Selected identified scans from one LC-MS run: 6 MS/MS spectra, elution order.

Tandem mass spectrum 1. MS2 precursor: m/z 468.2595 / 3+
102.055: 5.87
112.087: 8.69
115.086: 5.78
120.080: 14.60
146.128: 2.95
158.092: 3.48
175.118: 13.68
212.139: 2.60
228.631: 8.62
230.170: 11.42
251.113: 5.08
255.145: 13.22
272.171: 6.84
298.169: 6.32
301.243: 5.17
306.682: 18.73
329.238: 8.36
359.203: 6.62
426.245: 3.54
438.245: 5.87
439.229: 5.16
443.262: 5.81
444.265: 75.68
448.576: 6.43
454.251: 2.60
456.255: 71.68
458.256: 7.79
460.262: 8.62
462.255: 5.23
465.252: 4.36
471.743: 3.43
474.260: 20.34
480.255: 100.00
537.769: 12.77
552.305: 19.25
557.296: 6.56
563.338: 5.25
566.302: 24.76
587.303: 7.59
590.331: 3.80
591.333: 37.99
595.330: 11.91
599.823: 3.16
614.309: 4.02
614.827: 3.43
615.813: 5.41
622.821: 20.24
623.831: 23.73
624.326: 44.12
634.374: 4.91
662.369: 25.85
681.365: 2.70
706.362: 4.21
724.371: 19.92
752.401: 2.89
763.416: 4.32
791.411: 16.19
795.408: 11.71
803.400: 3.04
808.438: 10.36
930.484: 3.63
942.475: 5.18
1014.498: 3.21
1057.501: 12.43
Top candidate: [TMT6plex]-VDFAERPSPR (confidence 0.99)
Explained peaks: {"immonium E": 102.055, "immonium R-NH3": 112.087, "immonium F": 120.080, "y1-NH3": 158.092, "y1": 175.118, "y4++": 228.631, "cleaved tag": 230.170, "y2-NH3": 255.145, "y2": 272.171, "y5-NH3++": 298.169, "a1": 301.243, "y5++": 306.682, "b1": 329.238, "y3": 359.203, "y4-H2O": 438.245, "y4-NH3": 439.229, "b2": 444.265, "y4": 456.255, "precursor-H2O+++": 462.255, "b6-H2O++": 465.252, "y8-NH3++": 471.743, "b6++": 474.260, "y8++": 480.255, "y9++": 537.769, "b8-H2O++": 557.296, "a3": 563.338, "b8++": 566.302, "b3": 591.333, "y5-NH3": 595.330, "b9++": 614.827, "a4": 634.374, "b4": 662.369, "y6-NH3": 724.371, "a5": 763.416, "b5": 791.411, "y7-NH3": 795.408, "b6-NH3": 930.484, "y8-NH3": 942.475, "y9-NH3": 1057.501}

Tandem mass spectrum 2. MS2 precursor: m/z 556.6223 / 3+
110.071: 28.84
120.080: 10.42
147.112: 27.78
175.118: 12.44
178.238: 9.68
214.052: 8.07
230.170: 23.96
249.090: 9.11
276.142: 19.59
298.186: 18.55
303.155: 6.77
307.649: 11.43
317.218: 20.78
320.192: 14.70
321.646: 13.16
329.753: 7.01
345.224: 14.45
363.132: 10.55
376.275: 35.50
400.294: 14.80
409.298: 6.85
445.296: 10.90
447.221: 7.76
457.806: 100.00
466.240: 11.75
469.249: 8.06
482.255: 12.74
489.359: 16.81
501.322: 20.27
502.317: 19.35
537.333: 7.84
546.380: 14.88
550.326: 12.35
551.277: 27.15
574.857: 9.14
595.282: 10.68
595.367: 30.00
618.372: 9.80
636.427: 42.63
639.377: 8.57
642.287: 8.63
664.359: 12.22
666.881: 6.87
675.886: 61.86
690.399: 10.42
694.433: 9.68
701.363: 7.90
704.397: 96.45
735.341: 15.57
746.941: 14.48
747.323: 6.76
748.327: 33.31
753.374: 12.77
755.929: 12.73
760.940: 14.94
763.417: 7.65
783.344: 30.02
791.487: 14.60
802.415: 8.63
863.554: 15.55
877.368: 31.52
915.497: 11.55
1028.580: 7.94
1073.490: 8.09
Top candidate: [TMT6plex]-C[Carbamidomethyl]GWDEPVHIAVR (confidence 0.99)
Explained peaks: {"immonium H": 110.071, "y1": 175.118, "cleaved tag": 230.170, "y5++": 298.186, "y3": 345.224, "b2": 447.221, "y5": 595.367, "y6": 694.433, "b4": 748.327, "y7": 791.487, "b5": 877.368, "b7": 1073.490}

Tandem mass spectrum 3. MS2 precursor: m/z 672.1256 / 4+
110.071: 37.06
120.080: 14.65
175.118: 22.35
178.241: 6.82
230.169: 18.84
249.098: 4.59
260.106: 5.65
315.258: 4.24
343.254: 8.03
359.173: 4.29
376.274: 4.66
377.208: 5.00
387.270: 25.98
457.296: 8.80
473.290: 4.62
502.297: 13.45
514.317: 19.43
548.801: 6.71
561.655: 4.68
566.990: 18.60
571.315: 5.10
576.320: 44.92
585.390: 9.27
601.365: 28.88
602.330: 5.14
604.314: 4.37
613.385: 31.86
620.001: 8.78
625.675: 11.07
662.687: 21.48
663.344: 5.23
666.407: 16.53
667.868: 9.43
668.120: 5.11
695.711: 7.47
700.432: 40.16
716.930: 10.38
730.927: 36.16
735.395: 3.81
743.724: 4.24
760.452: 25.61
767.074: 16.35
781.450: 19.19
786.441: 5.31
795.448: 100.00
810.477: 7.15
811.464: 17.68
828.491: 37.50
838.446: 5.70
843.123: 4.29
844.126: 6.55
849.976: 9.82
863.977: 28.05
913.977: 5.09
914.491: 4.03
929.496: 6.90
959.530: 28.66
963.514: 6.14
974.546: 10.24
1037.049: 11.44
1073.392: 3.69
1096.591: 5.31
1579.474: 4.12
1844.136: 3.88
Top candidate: [TMT6plex]-INGVFVDK[TMT6plex]EEHMQVVDLVR (confidence 0.99)
Explained peaks: {"immonium H": 110.071, "immonium F": 120.080, "y1": 175.118, "cleaved tag": 230.169, "internal MQ": 260.106, "a1": 315.258, "b1": 343.254, "internal MQV": 359.173, "y3": 387.270, "b2": 457.296, "internal DK[TMT6plex]": 473.290, "y4": 502.297, "b3": 514.317, "y9++": 548.801, "y12+++": 571.315, "b11+++": 576.320, "a4": 585.390, "y5": 601.365, "internal DK[TMT6plex]E": 602.330, "y10-H2O++": 604.314, "b4": 613.385, "b12+++": 620.001, "b13+++": 662.687, "b8++": 666.407, "precursor-NH3++++": 667.868, "precursor-NH3++++ isotope": 668.120, "b14+++": 695.711, "y6": 700.432, "b9++": 730.927, "b5": 760.452, "b16+++": 767.074, "b10-H2O++": 786.441, "b10++": 795.448, "y7-H2O": 810.477, "y7-NH3": 811.464, "y7": 828.491, "b11++": 863.977, "y13++": 913.977, "b12++": 929.496, "y8": 959.530, "y14++": 963.514, "b7": 974.546, "y15++": 1037.049, "y9": 1096.591}

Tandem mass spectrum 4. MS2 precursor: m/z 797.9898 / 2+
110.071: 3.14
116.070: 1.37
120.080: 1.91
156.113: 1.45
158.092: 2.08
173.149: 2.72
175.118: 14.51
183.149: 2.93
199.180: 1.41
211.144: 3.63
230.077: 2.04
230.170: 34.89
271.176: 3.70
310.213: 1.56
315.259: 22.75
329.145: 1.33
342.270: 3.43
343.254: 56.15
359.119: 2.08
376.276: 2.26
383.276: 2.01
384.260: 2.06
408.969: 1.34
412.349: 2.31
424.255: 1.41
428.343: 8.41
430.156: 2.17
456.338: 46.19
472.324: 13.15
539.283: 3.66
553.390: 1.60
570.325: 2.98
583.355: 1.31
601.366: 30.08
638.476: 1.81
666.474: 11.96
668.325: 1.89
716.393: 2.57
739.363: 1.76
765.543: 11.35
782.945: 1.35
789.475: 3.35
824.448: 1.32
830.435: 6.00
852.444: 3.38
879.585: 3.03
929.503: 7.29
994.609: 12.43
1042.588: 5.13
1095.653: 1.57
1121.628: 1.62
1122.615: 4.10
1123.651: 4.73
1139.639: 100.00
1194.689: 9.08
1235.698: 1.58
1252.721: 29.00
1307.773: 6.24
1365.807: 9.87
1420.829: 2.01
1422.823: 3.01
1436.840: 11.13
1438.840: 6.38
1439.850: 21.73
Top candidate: [TMT6plex]-LLPLVNDEALIR (confidence 0.99)
Explained peaks: {"y1-NH3": 158.092, "y1": 175.118, "internal LP-CO": 183.149, "internal LP": 211.144, "internal ND": 230.077, "cleaved tag": 230.170, "y2-NH3": 271.176, "internal PLV": 310.213, "a1": 315.259, "internal VND": 329.145, "b1": 343.254, "internal NDE": 359.119, "y3-H2O": 383.276, "y3-NH3": 384.260, "internal PLVN": 424.255, "a2": 428.343, "internal NDEA": 430.156, "b2": 456.338, "y4": 472.324, "internal PLVND": 539.283, "b3": 553.390, "y10++": 570.325, "y5-H2O": 583.355, "y5": 601.366, "a4": 638.476, "b4": 666.474, "internal PLVNDE": 668.325, "y6": 716.393, "b5": 765.543, "precursor-NH3++": 789.475, "y7": 830.435, "b6": 879.585, "y8": 929.503, "b7": 994.609, "y9": 1042.588, "a8": 1095.653, "y10-H2O": 1121.628, "y10-NH3": 1122.615, "b8": 1123.651, "y10": 1139.639, "b9": 1194.689, "y11-NH3": 1235.698, "y11": 1252.721, "b10": 1307.773}

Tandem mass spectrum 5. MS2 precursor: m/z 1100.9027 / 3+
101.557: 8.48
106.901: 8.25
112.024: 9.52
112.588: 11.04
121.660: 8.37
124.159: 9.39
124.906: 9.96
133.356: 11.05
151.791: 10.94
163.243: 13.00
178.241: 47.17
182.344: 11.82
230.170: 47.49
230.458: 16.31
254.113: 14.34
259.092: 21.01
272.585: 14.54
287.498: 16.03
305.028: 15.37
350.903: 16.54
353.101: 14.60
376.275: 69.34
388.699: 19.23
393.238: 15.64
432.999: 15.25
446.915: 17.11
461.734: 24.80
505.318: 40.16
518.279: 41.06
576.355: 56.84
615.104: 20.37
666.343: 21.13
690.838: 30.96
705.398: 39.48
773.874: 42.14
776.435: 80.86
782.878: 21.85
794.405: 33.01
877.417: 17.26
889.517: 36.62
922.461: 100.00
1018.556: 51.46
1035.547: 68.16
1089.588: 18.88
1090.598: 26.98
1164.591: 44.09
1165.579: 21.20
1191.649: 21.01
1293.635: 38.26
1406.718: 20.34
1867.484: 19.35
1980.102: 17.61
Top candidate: [TMT6plex]-YWSQQIEESTTVITSQTAEIAEAEK[TMT6plex] (confidence 0.99)
Explained peaks: {"cleaved tag": 230.170, "internal EE": 259.092, "y1": 376.275, "b1": 393.238, "y2": 505.318, "y3": 576.355, "b3": 666.343, "y4": 705.398, "y5": 776.435, "b4": 794.405, "y6": 889.517, "b5": 922.461, "y7": 1018.556, "b6": 1035.547, "y8": 1089.588, "b7": 1164.591, "b8": 1293.635}

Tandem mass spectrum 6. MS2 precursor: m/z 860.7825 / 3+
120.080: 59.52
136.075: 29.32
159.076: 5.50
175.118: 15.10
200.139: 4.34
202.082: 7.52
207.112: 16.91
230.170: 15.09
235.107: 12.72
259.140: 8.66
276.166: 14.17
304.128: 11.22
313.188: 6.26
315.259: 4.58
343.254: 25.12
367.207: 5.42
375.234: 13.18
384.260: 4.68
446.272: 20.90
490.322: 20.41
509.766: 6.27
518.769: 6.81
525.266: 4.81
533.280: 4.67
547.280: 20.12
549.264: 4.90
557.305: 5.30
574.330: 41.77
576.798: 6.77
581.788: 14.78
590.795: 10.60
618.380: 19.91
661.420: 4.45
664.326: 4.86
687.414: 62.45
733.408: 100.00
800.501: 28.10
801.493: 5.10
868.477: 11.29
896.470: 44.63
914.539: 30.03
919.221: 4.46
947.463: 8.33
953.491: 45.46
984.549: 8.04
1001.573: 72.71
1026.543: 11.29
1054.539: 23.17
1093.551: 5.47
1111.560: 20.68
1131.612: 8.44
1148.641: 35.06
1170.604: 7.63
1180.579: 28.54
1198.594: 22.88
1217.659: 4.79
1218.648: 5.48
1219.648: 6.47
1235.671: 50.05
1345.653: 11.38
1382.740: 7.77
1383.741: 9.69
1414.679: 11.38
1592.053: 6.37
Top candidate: [TMT6plex]-LFQDYGTGSFSFSNLIQAVTR (confidence 0.99)
Explained peaks: {"immonium F": 120.080, "immonium Y": 136.075, "internal GT": 159.076, "y1": 175.118, "internal SN": 202.082, "internal SF-CO": 207.112, "cleaved tag": 230.170, "internal SF": 235.107, "y2-NH3": 259.140, "y2": 276.166, "internal IQA": 313.188, "a1": 315.259, "b1": 343.254, "y3": 375.234, "y4": 446.272, "b2": 490.322, "y5-NH3": 557.305, "y5": 574.330, "b3": 618.380, "y6": 687.414, "b4": 733.408, "y7": 800.501, "a5": 868.477, "b5": 896.470, "y8": 914.539, "b6": 953.491, "y9-NH3": 984.549, "y9": 1001.573, "a7": 1026.543, "b7": 1054.539, "b8-H2O": 1093.551, "b8": 1111.560, "y10-NH3": 1131.612, "y10": 1148.641, "a9": 1170.604, "b9-H2O": 1180.579, "b9": 1198.594, "y11-H2O": 1217.659, "y11-NH3": 1218.648, "y11-NH3 isotope": 1219.648, "y11": 1235.671, "b10": 1345.653, "y12": 1382.740, "y12 isotope": 1383.741, "b11-H2O": 1414.679}

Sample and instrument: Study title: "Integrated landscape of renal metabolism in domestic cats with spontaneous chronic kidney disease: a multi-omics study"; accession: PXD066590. Sample from Felis catus. Sample conditions: material: kidney medulla. Protease for the digest: trypsin. The peptides were measured on Orbitrap Fusion Lumos.